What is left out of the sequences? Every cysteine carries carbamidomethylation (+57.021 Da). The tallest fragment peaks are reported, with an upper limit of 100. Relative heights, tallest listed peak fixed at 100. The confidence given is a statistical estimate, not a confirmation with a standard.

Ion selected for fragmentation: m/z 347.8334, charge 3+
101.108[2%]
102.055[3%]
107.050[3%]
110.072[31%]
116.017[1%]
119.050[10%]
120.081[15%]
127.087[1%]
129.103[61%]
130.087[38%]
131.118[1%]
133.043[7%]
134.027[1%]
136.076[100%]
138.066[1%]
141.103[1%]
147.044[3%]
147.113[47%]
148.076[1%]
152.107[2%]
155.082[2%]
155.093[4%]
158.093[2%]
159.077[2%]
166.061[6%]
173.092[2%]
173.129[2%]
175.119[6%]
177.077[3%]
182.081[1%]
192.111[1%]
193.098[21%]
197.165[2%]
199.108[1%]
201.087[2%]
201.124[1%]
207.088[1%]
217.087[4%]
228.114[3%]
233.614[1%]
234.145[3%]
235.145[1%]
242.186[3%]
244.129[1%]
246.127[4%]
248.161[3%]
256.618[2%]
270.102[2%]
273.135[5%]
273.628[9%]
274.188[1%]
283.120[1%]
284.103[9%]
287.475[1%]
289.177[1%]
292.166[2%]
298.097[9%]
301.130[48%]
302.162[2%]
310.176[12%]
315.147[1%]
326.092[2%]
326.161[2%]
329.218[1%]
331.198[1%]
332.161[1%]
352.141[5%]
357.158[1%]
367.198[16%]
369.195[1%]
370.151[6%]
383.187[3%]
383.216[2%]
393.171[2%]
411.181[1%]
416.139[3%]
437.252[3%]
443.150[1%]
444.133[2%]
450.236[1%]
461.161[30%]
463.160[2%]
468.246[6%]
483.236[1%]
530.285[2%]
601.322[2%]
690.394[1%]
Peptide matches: {"YHCLTGYK": "99%"}
Modifications: only the fixed ones | Formula: C47H68N12O13S | Calculated monoisotopic mass: 1040.4750 Da | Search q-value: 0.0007 | Precursor neutral mass: 1040.478 Da | Residues the ladder does not order: Y1-H2
Peak identities: immonium K 101.11; immonium H 110.07; y1-18 129.10; y1-17 130.09; immonium C(cam) 133.04; immonium Y 136.08; y1 147.11; internal-TG 159.08; internal-HC-28 270.10; a2 273.14; b2-18 283.12; y2-18 292.17; internal-HC 298.10; b2 301.13; y2 310.18; y3 367.20; internal-HCL 411.18; b3-18 443.15; y4-18 450.24; b3 461.16; y4 468.25

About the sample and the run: Biological source: Equus caballus. The sample: material: synovial fluid; extract: ProteoMiner depleted. Proteins were subjected to digestion with trypsin. The mass spectrometer used for acquisition was Q Exactive.